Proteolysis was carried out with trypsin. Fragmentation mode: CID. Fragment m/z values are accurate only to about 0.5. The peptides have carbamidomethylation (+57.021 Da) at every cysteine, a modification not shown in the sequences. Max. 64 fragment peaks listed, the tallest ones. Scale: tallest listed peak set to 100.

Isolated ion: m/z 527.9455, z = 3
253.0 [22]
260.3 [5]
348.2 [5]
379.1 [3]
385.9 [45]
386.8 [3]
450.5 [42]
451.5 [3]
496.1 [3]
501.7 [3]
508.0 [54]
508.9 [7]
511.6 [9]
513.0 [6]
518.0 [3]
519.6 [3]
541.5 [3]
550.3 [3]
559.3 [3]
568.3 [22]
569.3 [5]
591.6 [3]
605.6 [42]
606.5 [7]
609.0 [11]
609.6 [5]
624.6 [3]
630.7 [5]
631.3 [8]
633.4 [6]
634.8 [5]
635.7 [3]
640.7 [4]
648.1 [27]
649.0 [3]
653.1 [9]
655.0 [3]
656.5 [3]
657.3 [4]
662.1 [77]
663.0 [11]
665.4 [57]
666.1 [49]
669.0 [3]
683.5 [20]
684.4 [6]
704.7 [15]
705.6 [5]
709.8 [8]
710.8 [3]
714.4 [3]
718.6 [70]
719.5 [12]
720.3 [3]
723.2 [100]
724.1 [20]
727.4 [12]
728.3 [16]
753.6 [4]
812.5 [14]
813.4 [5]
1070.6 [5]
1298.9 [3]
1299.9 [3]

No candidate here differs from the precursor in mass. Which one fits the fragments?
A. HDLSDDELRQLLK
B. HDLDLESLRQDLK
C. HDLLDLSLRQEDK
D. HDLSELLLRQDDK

The answer is A. b and y ions matched to peaks: 17 for A, 8 for B, 7 for C and 6 for D.

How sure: 99%
Fragment assignments: b2+ (253.0); y2+ (260.3); b3-H2O+ (348.2); y6++ (385.9); y7++ (450.5); y8++ (508.0); b9++ (541.5); b5-H2O+ (550.3); b5+ (568.3); b5+ isotope (569.3); b10++ (605.6); y10++ (609.0); b11-H2O++ (653.1); b11++ (662.1); y11++ (665.4); b6+ (683.5); b6+ isotope (684.4); b12++ (718.6); y12++ (723.2); b7+ (812.5); b7+ isotope (813.4)